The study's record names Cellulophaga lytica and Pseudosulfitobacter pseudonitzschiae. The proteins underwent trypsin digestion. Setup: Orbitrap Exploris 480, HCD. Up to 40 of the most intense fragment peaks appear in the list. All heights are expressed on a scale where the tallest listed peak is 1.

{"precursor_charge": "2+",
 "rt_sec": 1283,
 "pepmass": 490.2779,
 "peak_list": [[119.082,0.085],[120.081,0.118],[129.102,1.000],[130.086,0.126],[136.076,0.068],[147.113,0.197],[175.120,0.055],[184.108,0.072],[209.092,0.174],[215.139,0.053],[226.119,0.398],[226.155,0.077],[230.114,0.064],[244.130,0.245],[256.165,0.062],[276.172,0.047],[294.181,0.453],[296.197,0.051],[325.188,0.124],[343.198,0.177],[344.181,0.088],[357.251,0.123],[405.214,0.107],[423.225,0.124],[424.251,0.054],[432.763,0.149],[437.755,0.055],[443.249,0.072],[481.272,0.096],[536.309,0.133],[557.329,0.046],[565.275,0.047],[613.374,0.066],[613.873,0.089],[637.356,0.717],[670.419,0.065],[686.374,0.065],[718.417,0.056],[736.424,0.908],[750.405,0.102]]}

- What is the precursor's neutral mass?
  That works out to 978.541 Da: (m/z − 1.00728) × 2.

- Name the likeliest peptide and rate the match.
  DKVTLEFK (prob. 99%)

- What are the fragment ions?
  129.102 → y1-H2O
736.424 → y6
637.356 → y5
294.181 → y2
226.119 → b2-H2O
244.130 → b2
147.113 → y1
343.198 → b3
432.763 → y7^2
536.309 → y4
130.086 → y1-NH3
325.188 → b3-H2O
423.225 → y3
120.081 → immonium F
405.214 → y3-H2O
481.272 → p-H2O^2
344.181 → internal-TLE
443.249 → internal-VTLE
686.374 → b6
718.417 → y6-H2O
424.251 → y7-NH3^2
215.139 → internal-TL
276.172 → y2-H2O
557.329 → b5

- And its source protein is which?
  Citrate synthase (Celly_2176, F0RF22, Cellulophaga lytica), residues 3 to 10.

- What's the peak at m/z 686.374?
  At m/z 686.374 the ion is b6, which denotes the first 6 residues (DKVTLE), charge 1+.

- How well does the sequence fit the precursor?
  theoretical_mz=490.2766; error=+2.7 ppm.

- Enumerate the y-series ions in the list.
  y1, y2, y3, y4, y5, y6 and y7.